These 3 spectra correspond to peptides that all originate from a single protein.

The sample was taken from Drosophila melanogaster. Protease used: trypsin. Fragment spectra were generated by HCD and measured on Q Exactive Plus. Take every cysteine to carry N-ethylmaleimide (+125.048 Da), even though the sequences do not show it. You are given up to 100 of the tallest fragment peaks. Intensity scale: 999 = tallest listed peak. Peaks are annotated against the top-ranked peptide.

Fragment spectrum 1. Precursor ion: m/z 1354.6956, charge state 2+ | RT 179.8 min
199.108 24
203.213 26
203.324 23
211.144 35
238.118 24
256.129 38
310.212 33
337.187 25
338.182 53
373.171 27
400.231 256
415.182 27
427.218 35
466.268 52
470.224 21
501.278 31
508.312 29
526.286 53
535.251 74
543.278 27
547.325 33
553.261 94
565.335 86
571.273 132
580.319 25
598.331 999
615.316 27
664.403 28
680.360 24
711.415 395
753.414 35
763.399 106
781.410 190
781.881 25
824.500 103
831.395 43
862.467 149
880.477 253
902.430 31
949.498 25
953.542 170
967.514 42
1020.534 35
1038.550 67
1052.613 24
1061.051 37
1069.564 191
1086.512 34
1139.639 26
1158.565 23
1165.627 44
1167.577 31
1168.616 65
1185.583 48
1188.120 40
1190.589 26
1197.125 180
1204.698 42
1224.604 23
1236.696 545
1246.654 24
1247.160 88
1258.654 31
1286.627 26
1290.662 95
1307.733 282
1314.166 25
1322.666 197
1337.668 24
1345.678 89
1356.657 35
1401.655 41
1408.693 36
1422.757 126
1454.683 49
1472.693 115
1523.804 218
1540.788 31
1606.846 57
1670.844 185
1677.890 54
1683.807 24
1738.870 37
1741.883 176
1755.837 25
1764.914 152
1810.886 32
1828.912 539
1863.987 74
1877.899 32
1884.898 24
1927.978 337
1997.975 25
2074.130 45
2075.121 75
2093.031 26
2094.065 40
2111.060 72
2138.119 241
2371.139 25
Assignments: 400.231: y3+ +PQR | 501.278: y4+ +T | 598.331: y5+ +P | 711.415: y6+ +L | 824.500: y7+ +I | 953.542: y8+ +E | 1052.613: y9+ +V | 1139.639: y10+ +S | 1236.696: y11+ +P | 1307.733: y12+ +A | 1422.757: y13+ +D | 1523.804: y14+ +T | 1670.844: y15+ +M[Oxidation] | 1741.883: y16+ +A | 1828.912: y17+ +S | 1927.978: y18+ +V | 2138.119: y20+ +PI | 1069.564: y20++ | 1168.616: y22++ +PT | 1197.125: y23++ +G | 1246.654: y24++ +V | 373.171: b4+ | 470.224: b5+ +P | 571.273: b6+ +T | 781.410: b8+ +PI | 880.477: b9+ +V | 967.514: b10+ +S | 1038.550: b11+ +A | 1185.583: b12+ +M[Oxidation] | 1286.627: b13+ +T | 1401.655: b14+ +D | 1472.693: b15+ +A | 1755.837: b18+ +PSV | 1884.898: b19+ +E | 1997.975: b20+ +I | 2111.060: b21+ +L | 580.319: y5-H2O+ | 1606.846: y15-CH4SO+ | 1677.890: y16-CH4SO+ | 1764.914: y17-CH4SO+ | 1810.886: y17-H2O+ | 1863.987: y18-CH4SO+ | 2074.130: y20-CH4SO+ | 1061.051: y20-NH3++ | 1188.120: y23-H2O++ | 553.261: b6-H2O+ | 763.399: b8-H2O+ | 862.467: b9-H2O+ | 949.498: b10-H2O+ | 1020.534: b11-H2O+ | 1167.577: b12-H2O+ | 1337.668: b14-CH4SO+ | 1408.693: b15-CH4SO+ | 1454.683: b15-H2O+ | 2093.031: b21-H2O+ | 543.278: a6+ | 753.414: a8+ | 1345.678: parent-H2O++ | 199.108: internal-PT | 211.144: internal-PI | 238.118: internal-GPT-H2O | 256.129: internal-GPT | 310.212: internal-PIV | 508.312: internal-PTPIV | 526.286: internal-PSVEI | 615.316: internal-PIVSAM[Oxidation] | 2075.121: y20-CH4SO+ iso1
Candidate peptides:
  TDVGPTPIVSAM[Oxidation]TDAPSVEILPTPQR: 99%

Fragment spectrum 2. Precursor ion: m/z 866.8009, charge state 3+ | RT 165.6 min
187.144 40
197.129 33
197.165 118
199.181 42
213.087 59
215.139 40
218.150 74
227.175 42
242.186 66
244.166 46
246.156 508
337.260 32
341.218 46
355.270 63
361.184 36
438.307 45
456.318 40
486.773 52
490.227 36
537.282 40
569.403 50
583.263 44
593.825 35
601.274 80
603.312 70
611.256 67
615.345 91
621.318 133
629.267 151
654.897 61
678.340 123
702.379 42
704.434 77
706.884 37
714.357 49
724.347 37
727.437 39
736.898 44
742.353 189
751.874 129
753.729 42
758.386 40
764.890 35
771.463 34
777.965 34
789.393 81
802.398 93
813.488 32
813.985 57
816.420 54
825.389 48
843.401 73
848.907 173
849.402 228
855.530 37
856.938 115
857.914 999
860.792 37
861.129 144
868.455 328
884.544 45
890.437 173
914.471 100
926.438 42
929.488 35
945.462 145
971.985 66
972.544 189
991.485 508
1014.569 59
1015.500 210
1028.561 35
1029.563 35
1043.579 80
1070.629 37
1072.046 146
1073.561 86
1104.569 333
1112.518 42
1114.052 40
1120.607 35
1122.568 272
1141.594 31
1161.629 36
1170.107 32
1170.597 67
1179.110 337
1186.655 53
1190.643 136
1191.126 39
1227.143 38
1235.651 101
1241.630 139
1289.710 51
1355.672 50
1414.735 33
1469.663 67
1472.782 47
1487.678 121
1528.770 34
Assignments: 218.150: y2+ +AK | 615.345: y6+ | 702.379: y7+ +S | 816.420: y8+ +N | 945.462: y9+ +E | 1073.561: y10+ +K | 537.282: y10++ | 593.825: y11++ +L | 1414.735: y13+ +NN | 1528.770: y14+ +N | 764.890: y14++ | 914.471: y16++ +LW | 971.985: y17++ +D | 1015.500: y18++ +S | 1072.046: y19++ +I | 1122.568: y20++ +T | 1179.110: y21++ +L | 1235.651: y22++ +I | 242.186: b2+ +KI | 355.270: b3+ +L | 456.318: b4+ +T | 569.403: b5+ +I | 771.463: b7+ +SD | 884.544: b8+ +L | 1070.629: b9+ +W | 706.884: b12++ +NNN | 1141.594: b20++ | 1191.126: b21++ +V | 1114.052: y20-NH3++ | 1170.107: y21-H2O++ | 1170.597: y21-NH3++ | 1227.143: y22-NH3++ | 337.260: b3-H2O+ | 438.307: b4-H2O+ | 860.792: parent-H2O+++ | 861.129: parent-NH3+++ | 187.144: internal-LT-CO | 197.129: internal-LT-H2O | 199.181: internal-IL-CO | 215.139: internal-LT | 227.175: internal-IL
Candidate peptides:
  KILTISDLWNNNLKENSPSNVAK: 99%
Probable co-eluting peptide: ETFNHLTTWLEDAR, 2+, precursor 866.92. Ions: 246.156: y2+ | 361.184: y3+ | 490.227: y4+ | 603.312: y5+ | 629.267: b5+ | 742.353: b6+ | 789.393: y6+ | 843.401: b7+ | 890.437: y7+ | 991.485: y8+ | 1104.569: y9+ | 1241.630: y10+ | 1355.672: y11+ | 1487.678: b12+

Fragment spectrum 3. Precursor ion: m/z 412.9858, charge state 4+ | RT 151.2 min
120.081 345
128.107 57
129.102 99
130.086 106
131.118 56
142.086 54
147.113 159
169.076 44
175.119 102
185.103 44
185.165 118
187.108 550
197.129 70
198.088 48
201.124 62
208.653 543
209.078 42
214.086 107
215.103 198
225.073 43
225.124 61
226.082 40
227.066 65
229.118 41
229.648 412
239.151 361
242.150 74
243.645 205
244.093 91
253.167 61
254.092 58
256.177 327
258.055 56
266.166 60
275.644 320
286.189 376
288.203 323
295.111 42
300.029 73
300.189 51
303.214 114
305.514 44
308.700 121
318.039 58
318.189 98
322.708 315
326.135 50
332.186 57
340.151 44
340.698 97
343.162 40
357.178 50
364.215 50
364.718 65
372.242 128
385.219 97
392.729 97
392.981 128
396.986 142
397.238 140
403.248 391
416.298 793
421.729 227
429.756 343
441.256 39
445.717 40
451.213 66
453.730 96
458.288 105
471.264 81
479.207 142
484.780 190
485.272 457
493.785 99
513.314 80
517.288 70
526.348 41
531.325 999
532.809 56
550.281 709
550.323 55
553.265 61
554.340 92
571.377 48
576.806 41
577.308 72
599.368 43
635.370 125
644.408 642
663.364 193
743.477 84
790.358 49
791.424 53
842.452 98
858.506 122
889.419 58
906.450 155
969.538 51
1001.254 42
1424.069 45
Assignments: 147.113: y1+ +K | 303.214: y2+ +R | 416.298: y3+ +L | 208.653: y3++ | 531.325: y4+ +D | 266.166: y4++ | 644.408: y5+ +I | 322.708: y5++ | 743.477: y6+ +V | 372.242: y6++ | 858.506: y7+ +D | 429.756: y7++ | 493.785: y8++ +Q | 550.323: y9++ +L | 517.288: y12+++ +RFM[Oxidation] | 256.177: b2+ +VR | 403.248: b3+ +F | 550.281: b4+ +M[Oxidation] | 275.644: b4++ | 663.364: b5+ +L | 332.186: b5++ | 791.424: b6+ +Q | 906.450: b7+ +D | 453.730: b7++ | 129.102: y1-H2O+ | 130.086: y1-NH3+ | 286.189: y2-NH3+ | 513.314: y4-H2O+ | 969.538: y8-NH3+ | 484.780: y8-H2O++ | 485.272: y8-NH3++ | 239.151: b2-NH3+ | 120.081: b2-NH3++ | 599.368: b5-CH4SO+ | 842.452: b7-CH4SO+ | 889.419: b7-NH3+ | 635.370: a5+ | 396.986: parent-CH4SO++++ | 187.108: internal-DV-CO | 201.124: internal-ID-CO | 215.103: internal-DV | 229.118: internal-ID | 242.150: internal-LQ | 244.093: internal-QD | 295.111: internal-FM[Oxidation] | 343.162: internal-QDV | 357.178: internal-LQD | 385.219: internal-DLR | 451.213: internal-RFM[Oxidation] | 397.238: parent-CH4SO++++ iso1
Candidate peptides:
  VRFM[Oxidation]LQDVIDLRK: 99%

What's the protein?
Eukaryotic translation initiation factor 4G1, isoform B (eIF4G1, A8DZ29).